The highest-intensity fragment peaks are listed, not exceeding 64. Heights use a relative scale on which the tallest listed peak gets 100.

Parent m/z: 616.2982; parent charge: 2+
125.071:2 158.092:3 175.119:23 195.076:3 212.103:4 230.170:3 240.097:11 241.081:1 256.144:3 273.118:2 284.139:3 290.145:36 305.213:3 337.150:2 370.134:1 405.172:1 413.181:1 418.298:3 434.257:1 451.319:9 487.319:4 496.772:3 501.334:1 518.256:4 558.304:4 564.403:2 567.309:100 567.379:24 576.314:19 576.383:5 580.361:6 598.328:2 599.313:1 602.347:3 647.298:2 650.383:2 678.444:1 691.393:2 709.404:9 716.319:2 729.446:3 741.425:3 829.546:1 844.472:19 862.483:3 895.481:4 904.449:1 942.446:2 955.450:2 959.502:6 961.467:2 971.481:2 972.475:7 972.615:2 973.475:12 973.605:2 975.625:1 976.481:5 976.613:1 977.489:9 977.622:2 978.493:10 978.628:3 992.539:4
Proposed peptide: (tmtpro)-LS(ph)ELDDR (near certain, 99%)
Elemental formula: C42[13C]7H84N11[15N]2O21P | Precursor mass error: +0.0 ppm | Bonds covered: 6 of 6 | Order not shown by the fragments: none
Annotation:
  567.309 precursor-H3PO4++
  290.145 y2
  175.119 y1
  844.472 b5-H3PO4
  959.502 b6-H3PO4
  487.319 b2-H3PO4
  518.256 y4
  418.298 b1
  158.092 y1-NH3
  729.446 b4-H3PO4
  305.213 cleaved tag
  273.118 y2-NH3
  647.298 y5
  716.319 y6-H3PO4
  942.446 b5
  405.172 y3

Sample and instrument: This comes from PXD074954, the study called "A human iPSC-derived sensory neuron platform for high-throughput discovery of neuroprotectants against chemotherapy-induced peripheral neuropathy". The specimen is from Homo sapiens. Sample conditions: run type: fraction series; extract: Fe-NTA phosphopeptide enrichment; fraction: 7. For digestion, trypsin was used. Mass spectrometer: Orbitrap Ascend. Fragmentation method: HCD.